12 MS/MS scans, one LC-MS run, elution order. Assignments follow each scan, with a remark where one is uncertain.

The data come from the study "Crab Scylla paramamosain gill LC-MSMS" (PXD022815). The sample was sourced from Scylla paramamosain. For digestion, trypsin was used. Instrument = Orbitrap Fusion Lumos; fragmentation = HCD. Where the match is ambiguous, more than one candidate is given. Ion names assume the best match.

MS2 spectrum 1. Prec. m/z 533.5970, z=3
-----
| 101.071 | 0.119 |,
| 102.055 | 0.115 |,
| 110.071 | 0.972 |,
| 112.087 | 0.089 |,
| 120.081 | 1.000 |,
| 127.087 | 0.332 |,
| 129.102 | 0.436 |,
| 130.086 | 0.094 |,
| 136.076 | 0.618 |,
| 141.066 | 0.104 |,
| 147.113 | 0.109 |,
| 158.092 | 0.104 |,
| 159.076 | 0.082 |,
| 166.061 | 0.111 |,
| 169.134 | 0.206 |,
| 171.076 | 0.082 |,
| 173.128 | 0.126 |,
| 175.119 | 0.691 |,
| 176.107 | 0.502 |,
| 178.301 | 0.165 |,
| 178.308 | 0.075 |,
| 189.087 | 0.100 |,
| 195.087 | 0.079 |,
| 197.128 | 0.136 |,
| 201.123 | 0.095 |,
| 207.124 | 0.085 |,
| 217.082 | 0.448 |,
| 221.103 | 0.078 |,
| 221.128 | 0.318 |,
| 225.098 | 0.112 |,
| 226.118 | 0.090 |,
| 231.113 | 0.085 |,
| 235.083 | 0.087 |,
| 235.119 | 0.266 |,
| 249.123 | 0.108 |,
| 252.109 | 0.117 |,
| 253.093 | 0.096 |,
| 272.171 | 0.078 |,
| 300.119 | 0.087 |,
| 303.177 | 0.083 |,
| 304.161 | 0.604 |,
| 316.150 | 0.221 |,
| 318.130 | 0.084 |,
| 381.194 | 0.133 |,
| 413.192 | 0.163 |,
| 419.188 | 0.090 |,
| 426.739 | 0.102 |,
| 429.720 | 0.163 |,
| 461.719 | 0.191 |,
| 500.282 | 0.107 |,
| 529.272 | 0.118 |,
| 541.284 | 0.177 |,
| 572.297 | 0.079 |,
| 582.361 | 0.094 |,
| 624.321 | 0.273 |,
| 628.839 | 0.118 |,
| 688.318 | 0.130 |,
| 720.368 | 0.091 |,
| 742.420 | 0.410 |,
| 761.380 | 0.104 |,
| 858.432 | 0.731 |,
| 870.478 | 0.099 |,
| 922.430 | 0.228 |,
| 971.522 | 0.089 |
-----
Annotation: 102.055: Imm-E; 110.071: Imm-H; 112.087: Imm-R-NH3; 120.081: Imm-F; 158.092: y1-NH3; 175.119: y1; 221.128: a2; 231.113: b2-H2O; 249.123: b2; 300.119: internal TSE-H2O; 316.150: internal SEV; 318.130: internal TSE; 381.194: y7-CH4SO(2+); 413.192: y7(2+); 429.720: y8-CH4SO(2+); 461.719: y8(2+); 541.284: y5; 624.321: y6-CH4SO; 688.318: y6; 761.380: y7-CH4SO; 858.432: y8-CH4SO; 922.430: y8; 971.522: y9-CH4SO
Match: FTSEVLPHM[Oxidation]ATHGR
Confidence: 0.80
Other contenders: none found

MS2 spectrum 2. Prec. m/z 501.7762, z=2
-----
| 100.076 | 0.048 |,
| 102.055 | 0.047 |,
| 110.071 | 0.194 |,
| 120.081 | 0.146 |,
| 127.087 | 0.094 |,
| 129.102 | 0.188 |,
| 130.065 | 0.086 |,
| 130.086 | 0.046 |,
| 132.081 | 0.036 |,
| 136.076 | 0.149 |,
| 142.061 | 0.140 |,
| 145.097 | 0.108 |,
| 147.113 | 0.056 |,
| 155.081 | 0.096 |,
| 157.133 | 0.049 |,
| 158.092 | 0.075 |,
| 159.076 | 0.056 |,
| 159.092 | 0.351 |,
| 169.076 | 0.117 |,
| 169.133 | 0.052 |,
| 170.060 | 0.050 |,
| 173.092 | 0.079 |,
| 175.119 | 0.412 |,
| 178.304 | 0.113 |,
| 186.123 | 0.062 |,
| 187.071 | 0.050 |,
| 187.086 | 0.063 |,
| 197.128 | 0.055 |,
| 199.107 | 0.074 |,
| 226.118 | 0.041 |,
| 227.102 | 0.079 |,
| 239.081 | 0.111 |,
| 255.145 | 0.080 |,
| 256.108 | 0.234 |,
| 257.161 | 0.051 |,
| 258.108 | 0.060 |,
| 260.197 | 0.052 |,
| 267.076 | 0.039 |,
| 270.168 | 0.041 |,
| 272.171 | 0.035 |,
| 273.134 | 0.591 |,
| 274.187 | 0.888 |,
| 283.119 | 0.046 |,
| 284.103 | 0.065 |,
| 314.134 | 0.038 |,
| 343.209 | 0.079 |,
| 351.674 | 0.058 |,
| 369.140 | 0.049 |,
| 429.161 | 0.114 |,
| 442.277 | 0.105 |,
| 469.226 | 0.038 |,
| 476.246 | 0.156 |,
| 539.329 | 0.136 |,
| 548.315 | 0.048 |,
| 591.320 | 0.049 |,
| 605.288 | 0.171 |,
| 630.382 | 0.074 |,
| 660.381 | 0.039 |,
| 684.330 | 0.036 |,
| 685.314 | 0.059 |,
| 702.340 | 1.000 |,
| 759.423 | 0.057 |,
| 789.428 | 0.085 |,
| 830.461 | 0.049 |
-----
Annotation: 102.055: Imm-E; 129.102: y1-H2O; 130.086: y1-NH3; 145.097: a2; 147.113: y1; 155.081: b2-H2O; 173.092: b2; 226.118: b3-H2O; 260.197: y2; 630.382: y6; 759.423: y7; 830.461: y8
Match: ATAEGEALLK
Confidence: 0.85
Other contenders: none found
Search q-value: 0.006

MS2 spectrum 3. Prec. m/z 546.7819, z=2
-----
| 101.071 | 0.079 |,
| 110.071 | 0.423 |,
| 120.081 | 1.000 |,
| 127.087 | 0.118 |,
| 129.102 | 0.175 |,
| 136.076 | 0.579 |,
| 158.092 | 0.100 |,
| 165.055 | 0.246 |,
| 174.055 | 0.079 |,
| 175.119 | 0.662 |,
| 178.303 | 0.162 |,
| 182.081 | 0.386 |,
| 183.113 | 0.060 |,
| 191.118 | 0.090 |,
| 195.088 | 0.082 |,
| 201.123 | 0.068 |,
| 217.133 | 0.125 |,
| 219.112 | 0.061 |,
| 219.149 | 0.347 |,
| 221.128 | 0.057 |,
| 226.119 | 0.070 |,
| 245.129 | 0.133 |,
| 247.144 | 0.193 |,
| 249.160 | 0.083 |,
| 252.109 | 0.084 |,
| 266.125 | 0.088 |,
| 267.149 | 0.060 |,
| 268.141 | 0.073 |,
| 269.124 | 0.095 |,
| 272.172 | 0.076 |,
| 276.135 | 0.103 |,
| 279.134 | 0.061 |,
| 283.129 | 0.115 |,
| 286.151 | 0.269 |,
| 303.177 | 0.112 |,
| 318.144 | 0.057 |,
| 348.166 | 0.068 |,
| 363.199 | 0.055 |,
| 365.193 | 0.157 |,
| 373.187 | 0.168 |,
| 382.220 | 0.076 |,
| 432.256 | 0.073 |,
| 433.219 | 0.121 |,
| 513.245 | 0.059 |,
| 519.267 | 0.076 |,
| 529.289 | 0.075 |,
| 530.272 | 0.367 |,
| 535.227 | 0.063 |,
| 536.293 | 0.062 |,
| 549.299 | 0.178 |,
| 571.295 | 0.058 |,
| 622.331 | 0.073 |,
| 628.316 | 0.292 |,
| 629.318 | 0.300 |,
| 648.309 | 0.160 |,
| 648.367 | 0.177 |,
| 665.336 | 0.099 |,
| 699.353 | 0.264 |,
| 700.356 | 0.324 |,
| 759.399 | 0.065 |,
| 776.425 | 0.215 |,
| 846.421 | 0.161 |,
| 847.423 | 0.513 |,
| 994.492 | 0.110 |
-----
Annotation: 101.071: Imm-Q; 120.081: Imm-F; 158.092: y1-NH3; 175.119: y1; 219.149: a2; 247.144: b2; 269.124: internal GPN; 276.135: internal FAG; 286.151: y5(2+); 303.177: y2; 571.295: y5; 628.316: y6; 699.353: y7; 846.421: y8
Match: VFFAGGPNQR
Confidence: 0.90
Other contenders: none found
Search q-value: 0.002

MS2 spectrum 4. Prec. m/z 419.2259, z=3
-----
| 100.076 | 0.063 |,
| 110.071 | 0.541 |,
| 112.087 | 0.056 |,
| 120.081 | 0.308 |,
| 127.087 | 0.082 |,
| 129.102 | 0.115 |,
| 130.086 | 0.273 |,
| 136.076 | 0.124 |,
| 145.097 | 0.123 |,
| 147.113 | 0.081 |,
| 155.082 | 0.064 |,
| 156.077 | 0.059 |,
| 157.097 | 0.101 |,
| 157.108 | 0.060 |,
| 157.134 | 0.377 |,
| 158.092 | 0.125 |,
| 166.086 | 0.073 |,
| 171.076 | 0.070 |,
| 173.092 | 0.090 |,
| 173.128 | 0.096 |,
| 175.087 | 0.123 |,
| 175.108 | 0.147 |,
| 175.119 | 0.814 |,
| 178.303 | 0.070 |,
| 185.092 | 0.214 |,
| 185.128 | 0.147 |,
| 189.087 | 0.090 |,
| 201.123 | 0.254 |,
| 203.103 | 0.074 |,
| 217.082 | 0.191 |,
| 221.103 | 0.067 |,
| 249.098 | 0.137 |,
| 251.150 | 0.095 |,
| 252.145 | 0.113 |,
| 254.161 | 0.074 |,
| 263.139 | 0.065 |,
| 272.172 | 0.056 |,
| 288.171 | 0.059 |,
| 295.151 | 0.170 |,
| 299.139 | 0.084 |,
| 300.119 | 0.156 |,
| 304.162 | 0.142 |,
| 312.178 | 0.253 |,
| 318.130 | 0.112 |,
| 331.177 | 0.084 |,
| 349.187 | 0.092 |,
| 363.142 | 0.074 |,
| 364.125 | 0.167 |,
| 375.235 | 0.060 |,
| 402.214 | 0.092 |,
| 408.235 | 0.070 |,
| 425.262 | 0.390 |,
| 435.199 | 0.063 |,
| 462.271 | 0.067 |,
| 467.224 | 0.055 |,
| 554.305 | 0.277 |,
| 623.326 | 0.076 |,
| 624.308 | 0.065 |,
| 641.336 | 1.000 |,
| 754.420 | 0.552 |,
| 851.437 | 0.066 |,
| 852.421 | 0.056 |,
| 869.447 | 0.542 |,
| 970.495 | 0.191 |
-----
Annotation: 110.071: Imm-H; 112.087: Imm-R-NH3; 145.097: internal AT-CO; 155.082: internal AT-H2O; 157.108: y1-H2O; 157.134: a2; 158.092: y1-NH3; 173.092: internal AT; 173.128: internal LS-CO; 175.108: internal TT-CO; 175.119: y1; 185.092: internal TT-H2O; 185.128: b2; 189.087: internal TD-CO; 201.123: internal LS; 203.103: internal TT; 217.082: internal TD; 251.150: internal LH; 295.151: y2-NH3; 300.119: internal TTD-H2O; 312.178: y2; 318.130: internal TTD; 408.235: y3-NH3; 425.262: y3; 467.224: internal SELH; 554.305: y4; 623.326: y5-H2O; 624.308: y5-NH3; 641.336: y5; 754.420: y6; 851.437: y7-H2O; 852.421: y7-NH3; 869.447: y7; 970.495: y8
Match: LATTDLSELHR
Confidence: 0.99
Other contenders: none found
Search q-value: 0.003

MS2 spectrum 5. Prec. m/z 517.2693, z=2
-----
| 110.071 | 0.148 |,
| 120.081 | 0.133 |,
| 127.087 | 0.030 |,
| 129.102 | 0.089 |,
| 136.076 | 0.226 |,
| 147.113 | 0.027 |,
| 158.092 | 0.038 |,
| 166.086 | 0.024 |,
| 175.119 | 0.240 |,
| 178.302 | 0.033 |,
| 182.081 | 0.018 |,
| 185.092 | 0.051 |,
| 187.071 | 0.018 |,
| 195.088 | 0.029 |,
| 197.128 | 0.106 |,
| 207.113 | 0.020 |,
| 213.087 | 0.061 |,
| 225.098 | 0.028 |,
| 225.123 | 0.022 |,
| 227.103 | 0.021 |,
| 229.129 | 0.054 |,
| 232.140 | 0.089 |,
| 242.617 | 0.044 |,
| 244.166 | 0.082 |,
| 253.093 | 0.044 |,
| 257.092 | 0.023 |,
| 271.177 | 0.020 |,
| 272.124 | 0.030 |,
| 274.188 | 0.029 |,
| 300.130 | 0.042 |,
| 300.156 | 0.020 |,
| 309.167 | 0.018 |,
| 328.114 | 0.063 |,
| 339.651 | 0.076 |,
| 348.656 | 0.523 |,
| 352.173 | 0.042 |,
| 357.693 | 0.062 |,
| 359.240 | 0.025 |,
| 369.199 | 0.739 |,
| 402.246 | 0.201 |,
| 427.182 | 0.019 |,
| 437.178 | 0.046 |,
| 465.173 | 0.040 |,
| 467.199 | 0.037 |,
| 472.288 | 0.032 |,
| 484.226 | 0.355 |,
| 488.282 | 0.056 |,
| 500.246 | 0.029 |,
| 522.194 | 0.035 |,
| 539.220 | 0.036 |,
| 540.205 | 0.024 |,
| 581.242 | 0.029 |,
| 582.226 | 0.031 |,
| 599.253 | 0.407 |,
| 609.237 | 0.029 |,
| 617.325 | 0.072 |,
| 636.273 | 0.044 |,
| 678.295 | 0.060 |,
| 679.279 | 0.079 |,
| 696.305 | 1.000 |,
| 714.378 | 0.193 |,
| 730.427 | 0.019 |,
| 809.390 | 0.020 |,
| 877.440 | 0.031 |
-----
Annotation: 129.102: a2; 136.076: Imm-Y; 158.092: y1-NH3; 175.119: y1; 271.177: y2-NH3; 309.167: y5(2+); 357.693: y6(2+); 359.240: y3; 488.282: y4; 617.325: y5; 714.378: y6; 877.440: y7
Match: GVYPEEALR
Confidence: 0.95
Other contenders: none found
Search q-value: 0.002

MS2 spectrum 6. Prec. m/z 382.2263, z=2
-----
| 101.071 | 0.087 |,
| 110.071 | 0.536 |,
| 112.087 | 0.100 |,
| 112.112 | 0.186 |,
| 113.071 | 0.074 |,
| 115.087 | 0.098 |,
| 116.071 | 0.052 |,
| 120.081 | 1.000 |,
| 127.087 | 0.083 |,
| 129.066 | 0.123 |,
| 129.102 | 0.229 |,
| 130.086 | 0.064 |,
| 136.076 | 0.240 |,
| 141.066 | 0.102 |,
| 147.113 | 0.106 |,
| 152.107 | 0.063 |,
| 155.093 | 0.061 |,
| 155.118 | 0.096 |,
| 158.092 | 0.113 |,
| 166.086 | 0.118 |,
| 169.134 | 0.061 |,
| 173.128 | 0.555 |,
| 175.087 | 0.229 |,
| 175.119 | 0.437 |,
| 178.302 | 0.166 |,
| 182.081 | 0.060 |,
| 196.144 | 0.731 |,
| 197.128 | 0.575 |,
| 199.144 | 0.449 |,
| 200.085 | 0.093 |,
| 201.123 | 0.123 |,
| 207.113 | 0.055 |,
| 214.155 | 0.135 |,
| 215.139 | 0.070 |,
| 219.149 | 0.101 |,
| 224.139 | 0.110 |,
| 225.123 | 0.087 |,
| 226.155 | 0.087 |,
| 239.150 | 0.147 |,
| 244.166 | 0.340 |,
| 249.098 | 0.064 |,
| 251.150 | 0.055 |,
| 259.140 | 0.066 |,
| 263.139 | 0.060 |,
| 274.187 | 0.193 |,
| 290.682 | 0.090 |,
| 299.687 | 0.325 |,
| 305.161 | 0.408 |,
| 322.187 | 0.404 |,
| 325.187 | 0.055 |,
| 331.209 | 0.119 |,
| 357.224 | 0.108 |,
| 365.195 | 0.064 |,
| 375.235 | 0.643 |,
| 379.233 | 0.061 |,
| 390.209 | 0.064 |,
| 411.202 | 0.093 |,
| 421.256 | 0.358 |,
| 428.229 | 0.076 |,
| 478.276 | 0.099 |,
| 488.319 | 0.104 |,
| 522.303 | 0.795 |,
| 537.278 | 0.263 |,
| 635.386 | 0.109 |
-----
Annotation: 101.071: a2; 112.087: Imm-R-NH3; 120.081: Imm-F; 129.066: b2; 158.092: y1-NH3; 175.119: y1; 214.155: a3; 224.139: b3-H2O; 305.161: y2-NH3; 322.187: y2; 522.303: y4; 635.386: y5
Match: GALSIFR
Confidence: 0.35
Other contenders: none found

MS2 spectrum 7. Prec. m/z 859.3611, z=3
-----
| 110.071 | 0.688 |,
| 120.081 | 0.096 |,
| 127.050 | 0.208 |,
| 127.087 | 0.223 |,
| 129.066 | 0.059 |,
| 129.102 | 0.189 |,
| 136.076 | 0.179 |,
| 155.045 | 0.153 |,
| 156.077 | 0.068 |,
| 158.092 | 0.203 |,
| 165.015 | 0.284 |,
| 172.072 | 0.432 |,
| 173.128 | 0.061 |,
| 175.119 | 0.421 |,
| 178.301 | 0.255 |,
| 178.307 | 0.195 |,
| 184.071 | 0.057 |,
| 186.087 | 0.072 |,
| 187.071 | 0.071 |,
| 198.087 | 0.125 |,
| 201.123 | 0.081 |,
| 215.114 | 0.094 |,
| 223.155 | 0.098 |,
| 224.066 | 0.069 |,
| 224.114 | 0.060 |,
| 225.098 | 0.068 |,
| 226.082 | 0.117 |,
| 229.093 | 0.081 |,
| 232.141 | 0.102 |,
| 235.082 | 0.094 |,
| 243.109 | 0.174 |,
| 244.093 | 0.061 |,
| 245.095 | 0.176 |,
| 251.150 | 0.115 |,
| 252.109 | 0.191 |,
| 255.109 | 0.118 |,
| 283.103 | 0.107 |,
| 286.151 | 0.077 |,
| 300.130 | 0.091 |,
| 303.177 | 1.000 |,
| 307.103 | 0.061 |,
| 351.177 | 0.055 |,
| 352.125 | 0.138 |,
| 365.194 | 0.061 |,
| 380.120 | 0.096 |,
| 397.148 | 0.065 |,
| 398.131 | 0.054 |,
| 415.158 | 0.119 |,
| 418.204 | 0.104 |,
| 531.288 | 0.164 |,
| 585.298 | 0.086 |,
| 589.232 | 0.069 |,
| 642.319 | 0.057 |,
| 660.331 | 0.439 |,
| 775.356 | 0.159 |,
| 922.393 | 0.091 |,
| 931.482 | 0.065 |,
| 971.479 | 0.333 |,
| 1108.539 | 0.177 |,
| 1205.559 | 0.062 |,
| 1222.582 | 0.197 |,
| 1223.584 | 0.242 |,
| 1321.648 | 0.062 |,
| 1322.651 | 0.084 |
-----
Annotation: none made
Match: unidentified

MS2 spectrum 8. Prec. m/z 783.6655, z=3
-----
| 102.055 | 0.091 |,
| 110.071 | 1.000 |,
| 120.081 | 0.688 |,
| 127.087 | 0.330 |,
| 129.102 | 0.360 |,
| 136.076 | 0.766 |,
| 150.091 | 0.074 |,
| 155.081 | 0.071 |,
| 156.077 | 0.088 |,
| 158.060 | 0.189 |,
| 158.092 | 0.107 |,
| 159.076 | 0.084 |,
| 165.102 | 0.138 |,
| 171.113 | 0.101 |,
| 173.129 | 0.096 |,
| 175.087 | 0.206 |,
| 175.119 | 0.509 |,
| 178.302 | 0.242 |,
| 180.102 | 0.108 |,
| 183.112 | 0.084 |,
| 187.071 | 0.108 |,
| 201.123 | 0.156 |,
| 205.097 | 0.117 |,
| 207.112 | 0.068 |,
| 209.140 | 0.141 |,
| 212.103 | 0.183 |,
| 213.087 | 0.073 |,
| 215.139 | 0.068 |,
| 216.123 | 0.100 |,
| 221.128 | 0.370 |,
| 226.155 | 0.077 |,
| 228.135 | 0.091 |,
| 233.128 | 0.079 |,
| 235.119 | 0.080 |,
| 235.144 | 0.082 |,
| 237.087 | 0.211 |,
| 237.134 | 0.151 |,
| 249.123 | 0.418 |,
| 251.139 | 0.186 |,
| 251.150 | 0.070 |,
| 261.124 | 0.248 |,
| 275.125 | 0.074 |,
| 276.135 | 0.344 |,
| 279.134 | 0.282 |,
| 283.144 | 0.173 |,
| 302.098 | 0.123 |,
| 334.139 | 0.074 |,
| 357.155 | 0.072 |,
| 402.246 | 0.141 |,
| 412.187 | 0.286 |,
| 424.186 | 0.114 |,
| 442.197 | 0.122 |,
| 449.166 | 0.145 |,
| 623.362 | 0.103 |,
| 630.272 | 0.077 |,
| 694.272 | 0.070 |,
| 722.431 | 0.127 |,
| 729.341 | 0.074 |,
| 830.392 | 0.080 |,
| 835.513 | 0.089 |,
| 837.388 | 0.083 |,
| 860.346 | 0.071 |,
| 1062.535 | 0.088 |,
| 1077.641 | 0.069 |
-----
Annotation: none made
Match: no confident match

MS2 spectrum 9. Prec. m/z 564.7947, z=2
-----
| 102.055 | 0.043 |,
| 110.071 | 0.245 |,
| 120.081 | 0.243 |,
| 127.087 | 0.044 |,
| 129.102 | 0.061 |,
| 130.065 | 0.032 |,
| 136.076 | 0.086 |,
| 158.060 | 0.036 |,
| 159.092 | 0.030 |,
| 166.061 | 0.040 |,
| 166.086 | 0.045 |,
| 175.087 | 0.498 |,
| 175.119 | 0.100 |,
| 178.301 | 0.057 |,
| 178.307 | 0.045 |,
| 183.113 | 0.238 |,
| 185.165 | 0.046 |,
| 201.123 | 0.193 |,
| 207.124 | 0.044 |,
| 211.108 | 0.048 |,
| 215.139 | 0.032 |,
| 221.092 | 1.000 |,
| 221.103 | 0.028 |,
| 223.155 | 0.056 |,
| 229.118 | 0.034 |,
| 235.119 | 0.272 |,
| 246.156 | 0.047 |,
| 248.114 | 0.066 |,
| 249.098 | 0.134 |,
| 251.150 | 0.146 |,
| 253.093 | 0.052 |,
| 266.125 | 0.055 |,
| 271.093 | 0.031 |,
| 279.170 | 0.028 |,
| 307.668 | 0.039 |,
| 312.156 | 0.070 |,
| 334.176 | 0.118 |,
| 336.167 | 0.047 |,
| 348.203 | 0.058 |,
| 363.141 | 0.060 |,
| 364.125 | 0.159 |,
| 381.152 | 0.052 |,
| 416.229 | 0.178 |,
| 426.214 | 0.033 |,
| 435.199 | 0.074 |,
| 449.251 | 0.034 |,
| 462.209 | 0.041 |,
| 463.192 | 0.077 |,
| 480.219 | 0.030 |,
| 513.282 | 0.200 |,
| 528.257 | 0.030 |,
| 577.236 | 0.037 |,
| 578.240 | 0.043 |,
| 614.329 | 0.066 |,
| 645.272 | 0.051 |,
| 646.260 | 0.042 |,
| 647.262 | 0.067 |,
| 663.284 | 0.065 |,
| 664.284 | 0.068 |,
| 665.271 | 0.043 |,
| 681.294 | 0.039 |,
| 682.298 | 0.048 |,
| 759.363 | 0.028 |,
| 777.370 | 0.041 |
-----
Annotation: none made
Match: no reliable match

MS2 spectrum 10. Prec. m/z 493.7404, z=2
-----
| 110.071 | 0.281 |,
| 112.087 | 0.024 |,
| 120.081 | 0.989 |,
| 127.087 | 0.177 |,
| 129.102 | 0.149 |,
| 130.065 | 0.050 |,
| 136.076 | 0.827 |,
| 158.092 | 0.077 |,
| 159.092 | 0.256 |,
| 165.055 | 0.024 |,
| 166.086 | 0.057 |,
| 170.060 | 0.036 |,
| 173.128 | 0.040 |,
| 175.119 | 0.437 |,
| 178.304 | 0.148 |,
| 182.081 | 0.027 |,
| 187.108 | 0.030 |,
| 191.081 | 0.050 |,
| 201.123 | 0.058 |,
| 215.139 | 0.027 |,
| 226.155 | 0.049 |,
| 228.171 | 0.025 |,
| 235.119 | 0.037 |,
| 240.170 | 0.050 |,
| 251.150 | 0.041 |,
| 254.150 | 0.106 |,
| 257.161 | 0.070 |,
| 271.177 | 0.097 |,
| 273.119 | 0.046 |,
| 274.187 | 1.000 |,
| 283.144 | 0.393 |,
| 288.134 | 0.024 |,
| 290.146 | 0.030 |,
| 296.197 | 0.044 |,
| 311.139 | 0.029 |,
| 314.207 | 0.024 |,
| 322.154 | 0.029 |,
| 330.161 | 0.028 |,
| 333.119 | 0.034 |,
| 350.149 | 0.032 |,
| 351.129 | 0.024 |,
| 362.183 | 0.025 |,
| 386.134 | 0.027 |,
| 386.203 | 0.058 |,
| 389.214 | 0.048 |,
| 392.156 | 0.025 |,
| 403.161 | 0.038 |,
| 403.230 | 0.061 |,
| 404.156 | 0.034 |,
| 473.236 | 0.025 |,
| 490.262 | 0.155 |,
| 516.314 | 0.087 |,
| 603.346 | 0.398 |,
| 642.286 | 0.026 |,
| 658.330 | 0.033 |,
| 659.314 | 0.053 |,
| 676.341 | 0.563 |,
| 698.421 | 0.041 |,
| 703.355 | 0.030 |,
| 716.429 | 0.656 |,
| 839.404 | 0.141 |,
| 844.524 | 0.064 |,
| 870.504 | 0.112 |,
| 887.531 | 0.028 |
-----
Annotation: 112.087: Imm-R-NH3; 120.081: Imm-F; 136.076: Imm-Y; 158.092: y1-NH3; 159.092: Imm-W; 175.119: y1; 257.161: y2-NH3; 274.187: y2; 283.144: a2; 288.134: internal WT; 311.139: b2; 322.154: internal YW-CO; 330.161: y5-NH3(2+); 350.149: internal YW; 389.214: y3; 403.161: internal WTD; 473.236: y4-NH3; 490.262: y4; 658.330: y5-H2O; 659.314: y5-NH3; 676.341: y5; 839.404: y6
Match: FYWTDVR
Confidence: 0.98
Other contenders: none found
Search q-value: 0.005

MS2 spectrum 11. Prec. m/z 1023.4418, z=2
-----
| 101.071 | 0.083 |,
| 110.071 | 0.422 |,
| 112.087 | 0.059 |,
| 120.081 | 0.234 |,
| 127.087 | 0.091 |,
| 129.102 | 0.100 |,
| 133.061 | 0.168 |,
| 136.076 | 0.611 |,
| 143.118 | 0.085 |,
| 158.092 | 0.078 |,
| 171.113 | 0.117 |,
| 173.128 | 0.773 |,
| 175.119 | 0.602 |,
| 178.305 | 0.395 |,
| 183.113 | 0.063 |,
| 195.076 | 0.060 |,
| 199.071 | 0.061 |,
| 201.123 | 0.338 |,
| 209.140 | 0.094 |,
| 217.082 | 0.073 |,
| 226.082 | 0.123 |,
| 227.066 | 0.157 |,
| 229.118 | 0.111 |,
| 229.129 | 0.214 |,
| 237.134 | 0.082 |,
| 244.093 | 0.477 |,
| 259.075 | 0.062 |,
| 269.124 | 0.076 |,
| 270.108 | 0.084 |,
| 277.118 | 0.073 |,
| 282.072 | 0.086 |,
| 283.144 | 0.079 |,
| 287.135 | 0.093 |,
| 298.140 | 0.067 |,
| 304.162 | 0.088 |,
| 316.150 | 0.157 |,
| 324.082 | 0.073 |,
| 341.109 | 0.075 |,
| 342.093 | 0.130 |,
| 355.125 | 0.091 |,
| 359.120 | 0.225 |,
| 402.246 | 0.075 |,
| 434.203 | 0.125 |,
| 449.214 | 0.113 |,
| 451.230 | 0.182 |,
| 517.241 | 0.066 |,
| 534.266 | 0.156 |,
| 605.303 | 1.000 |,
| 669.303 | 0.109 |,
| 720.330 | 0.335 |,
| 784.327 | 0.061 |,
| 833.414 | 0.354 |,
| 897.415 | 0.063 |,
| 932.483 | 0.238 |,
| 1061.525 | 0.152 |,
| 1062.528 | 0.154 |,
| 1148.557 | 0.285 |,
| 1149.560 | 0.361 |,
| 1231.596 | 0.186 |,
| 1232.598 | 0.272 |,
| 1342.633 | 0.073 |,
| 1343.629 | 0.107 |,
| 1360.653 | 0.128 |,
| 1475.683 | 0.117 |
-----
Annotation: 101.071: Imm-Q; 112.087: Imm-R-NH3; 120.081: Imm-F; 158.092: y1-NH3; 173.128: a2; 175.119: y1; 183.113: b2-H2O; 201.123: b2; 287.135: y2-NH3; 298.140: b3-H2O; 304.162: y2; 316.150: b3; 359.120: internal DQD; 434.203: y3-NH3; 451.230: y3; 534.266: y4-CH4SO; 605.303: y5-CH4SO; 669.303: y5; 720.330: y6-CH4SO; 784.327: y6; 833.414: y7-CH4SO; 897.415: y7; 932.483: y8-CH4SO; 1061.525: y9-CH4SO; 1062.528: y9-CH4SO iso1; 1148.557: y10-CH4SO; 1149.560: y10-CH4SO iso1
Match: SLDQDQM[Oxidation]SEVLDAM[Oxidation]FER
Confidence: 0.90
Other contenders: none found
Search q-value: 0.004

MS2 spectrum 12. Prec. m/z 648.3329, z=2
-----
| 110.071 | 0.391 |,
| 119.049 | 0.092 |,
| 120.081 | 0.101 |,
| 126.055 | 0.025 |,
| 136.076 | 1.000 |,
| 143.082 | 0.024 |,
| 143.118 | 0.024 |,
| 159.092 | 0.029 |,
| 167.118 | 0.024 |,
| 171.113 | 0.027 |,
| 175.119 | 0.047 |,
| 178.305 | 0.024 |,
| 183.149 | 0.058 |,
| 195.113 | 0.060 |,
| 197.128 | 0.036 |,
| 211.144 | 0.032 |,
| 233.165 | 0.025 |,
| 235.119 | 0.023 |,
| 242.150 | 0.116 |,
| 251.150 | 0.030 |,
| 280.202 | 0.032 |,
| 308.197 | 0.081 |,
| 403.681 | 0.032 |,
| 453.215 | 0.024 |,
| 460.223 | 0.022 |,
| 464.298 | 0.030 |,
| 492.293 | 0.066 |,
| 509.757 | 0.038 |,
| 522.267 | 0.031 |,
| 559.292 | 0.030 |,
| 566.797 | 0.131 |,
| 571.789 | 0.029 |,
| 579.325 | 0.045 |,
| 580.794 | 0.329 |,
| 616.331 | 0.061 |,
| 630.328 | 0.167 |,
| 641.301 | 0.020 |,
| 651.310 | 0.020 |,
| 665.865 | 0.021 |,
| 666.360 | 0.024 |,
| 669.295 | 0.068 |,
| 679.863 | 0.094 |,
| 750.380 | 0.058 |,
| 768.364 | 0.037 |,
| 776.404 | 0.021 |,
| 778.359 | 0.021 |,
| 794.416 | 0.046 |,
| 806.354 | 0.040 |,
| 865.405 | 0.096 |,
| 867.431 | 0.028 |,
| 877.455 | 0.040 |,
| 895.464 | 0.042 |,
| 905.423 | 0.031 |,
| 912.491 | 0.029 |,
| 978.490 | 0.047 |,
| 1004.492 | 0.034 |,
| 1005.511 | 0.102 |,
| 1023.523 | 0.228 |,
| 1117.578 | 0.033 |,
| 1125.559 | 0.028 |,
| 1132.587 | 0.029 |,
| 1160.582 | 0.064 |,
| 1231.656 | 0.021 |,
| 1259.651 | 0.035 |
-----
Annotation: 120.081: Imm-F; 143.118: a2; 171.113: b2; 175.119: y1; 522.267: y4; 651.310: y5; 750.380: y6; 865.405: y7; 978.490: y8; 1125.559: y9
Match: VAFLDVEAFER
Confidence: 0.90
Other contenders: none found
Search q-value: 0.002